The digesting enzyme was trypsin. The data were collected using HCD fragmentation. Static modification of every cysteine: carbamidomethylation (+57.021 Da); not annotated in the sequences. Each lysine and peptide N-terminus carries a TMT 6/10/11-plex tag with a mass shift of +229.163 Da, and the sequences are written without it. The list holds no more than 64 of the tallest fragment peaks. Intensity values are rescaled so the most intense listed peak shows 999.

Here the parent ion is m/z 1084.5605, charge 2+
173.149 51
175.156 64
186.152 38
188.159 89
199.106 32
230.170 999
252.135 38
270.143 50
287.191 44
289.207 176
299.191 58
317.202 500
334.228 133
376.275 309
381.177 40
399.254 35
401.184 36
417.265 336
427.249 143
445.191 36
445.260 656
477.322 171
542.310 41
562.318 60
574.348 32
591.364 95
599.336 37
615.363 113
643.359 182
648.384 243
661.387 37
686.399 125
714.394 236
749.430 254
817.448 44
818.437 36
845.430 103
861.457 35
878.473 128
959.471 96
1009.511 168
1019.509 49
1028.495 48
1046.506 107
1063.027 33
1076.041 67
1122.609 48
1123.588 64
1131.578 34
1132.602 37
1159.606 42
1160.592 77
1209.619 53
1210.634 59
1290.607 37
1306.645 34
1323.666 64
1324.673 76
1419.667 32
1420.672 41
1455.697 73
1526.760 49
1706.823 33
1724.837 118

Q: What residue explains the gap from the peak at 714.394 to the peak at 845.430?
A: The interval measures 131.036 and matches methionine (M), residue mass 131.040.

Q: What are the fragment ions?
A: {"376.275": "y1 +K", "477.322": "y2 +T", "591.364": "y3 +N", "648.384": "y4 +G", "749.430": "y5 +T", "878.473": "y6 +E", "1009.511": "y7 +M", "1122.609": "y8 +I", "1209.619": "y9 +S", "1323.666": "y10 +N", "317.202": "b1 +S", "445.260": "b2 +Q", "542.310": "b3 +P", "643.359": "b4 +T", "714.394": "b5 +A", "845.430": "b6 +M", "959.471": "b7 +N", "1046.506": "b8 +S", "1159.606": "b9 +I", "1290.607": "b10 +M", "1419.667": "b11 +E", "574.348": "y3-NH3", "861.457": "y6-NH3", "1306.645": "y10-NH3", "1706.823": "y14-NH3", "427.249": "b2-H2O", "1028.495": "b8-H2O", "289.207": "a1", "417.265": "a2", "615.363": "a4", "686.399": "a5", "1076.041": "p-NH3^2+", "199.106": "int PT", "252.135": "int PTA-H2O", "270.143": "int PTA", "401.184": "int PTAM", "230.170": "tag ion", "1324.673": "y10 13C", "1420.672": "b11 13C"}

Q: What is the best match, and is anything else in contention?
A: SQPTAMNSIMETGNTK, 99%

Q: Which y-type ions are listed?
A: y1, y2, y3, y4, y5, y6, y7, y8, y9 and y10.

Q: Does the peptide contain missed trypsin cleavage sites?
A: No missed sites.